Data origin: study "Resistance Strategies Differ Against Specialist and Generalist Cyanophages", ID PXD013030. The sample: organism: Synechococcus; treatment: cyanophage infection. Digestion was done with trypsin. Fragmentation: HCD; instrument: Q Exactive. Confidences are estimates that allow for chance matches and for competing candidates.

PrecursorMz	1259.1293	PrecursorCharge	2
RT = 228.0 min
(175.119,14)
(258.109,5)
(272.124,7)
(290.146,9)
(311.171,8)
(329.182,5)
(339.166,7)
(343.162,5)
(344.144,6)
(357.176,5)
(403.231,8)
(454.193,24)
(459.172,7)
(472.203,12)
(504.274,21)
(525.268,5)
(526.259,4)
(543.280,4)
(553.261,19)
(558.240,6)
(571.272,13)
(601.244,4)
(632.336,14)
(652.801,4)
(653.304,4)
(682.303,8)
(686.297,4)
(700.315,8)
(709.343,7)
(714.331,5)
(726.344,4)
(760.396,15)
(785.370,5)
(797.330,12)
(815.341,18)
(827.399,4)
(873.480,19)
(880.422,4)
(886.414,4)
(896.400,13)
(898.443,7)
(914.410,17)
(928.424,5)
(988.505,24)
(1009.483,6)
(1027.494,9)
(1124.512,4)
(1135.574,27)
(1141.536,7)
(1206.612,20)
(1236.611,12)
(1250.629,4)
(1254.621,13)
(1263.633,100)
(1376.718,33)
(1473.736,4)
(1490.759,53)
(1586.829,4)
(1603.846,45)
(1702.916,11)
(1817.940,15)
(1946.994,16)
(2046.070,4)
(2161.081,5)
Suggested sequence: EAGVDVEDVLNLGAFDLQQTLDR
Est. probability: 0.99
Precursor mass error: +1.8 ppm | Matched intensity: 89% | Order not shown by the fragments: E1-G3
What each peak is:
- y1, 175.119
- b3, 258.109
- internal GVD, 272.124
- y2, 290.146
- a4, 329.182
- b4-H2O, 339.166
- internal AGVD, 343.162
- internal DVE, 344.144
- b4, 357.176
- y3, 403.231
- b5-H2O, 454.193
- internal DVED, 459.172
- b5, 472.203
- y4, 504.274
- a6, 543.280
- b6-H2O, 553.261
- b6, 571.272
- y5, 632.336
- b7-H2O, 682.303
- b7, 700.315
- y6, 760.396
- b8-H2O, 797.330
- b8, 815.341
- y7, 873.480
- a9, 886.414
- b9-H2O, 896.400
- b9, 914.410
- y8, 988.505
- b10-H2O, 1009.483
- b10, 1027.494
- b11-NH3, 1124.512
- y9, 1135.574
- b11, 1141.536
- y10, 1206.612
- b12-H2O, 1236.611
- b12, 1254.621
- y11, 1263.633
- y12, 1376.718
- y13-NH3, 1473.736
- y13, 1490.759
- y14-NH3, 1586.829
- y14, 1603.846
- y15, 1702.916
- y16, 1817.940
- y17, 1946.994
- y19, 2161.081